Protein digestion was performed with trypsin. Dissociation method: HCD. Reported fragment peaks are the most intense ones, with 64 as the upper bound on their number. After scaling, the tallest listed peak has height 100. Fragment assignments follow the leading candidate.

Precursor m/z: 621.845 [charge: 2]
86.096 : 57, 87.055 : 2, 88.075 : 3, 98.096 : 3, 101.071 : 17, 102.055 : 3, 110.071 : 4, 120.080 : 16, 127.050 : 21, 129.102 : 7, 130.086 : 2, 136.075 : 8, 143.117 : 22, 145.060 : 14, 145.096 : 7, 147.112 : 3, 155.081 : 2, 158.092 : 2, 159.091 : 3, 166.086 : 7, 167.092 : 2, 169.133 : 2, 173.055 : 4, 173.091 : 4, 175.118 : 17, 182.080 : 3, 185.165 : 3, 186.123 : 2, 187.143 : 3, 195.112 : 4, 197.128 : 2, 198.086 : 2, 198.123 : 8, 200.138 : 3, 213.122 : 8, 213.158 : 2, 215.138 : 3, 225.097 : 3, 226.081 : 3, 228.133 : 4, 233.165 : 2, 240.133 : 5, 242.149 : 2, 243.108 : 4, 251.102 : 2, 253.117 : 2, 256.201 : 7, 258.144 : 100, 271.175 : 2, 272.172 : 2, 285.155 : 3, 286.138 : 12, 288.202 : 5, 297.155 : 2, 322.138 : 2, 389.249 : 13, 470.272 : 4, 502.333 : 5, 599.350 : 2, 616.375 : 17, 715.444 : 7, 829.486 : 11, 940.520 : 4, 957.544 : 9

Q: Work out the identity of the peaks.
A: y1 +R = 175.118, y2 +L = 288.202, y3 +T = 389.249, y4 +I = 502.333, y5 +N = 616.375, y6 +V = 715.444, y7 +N = 829.486, y8 +Q = 957.544, b1 +(cam)-D = 173.055, b2 +L = 286.138, y1-NH3 = 158.092, y2-NH3 = 271.175, y5-NH3 = 599.350, y8-NH3 = 940.520, y8-H2O 2+ = 470.272, a1 = 145.060, a2 = 258.144, int(IT-CO) = 187.143, int(IT-H2O) = 197.128, int(NI-CO) = 200.138, int(IT) = 215.138, int(NI) = 228.133, int(LQ) = 242.149, int(QN) = 243.108, immonium L/I = 86.096, immonium N = 87.055, immonium Q = 101.071

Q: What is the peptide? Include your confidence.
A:
1. (cam)-DLQNVNITLR [fairly confident]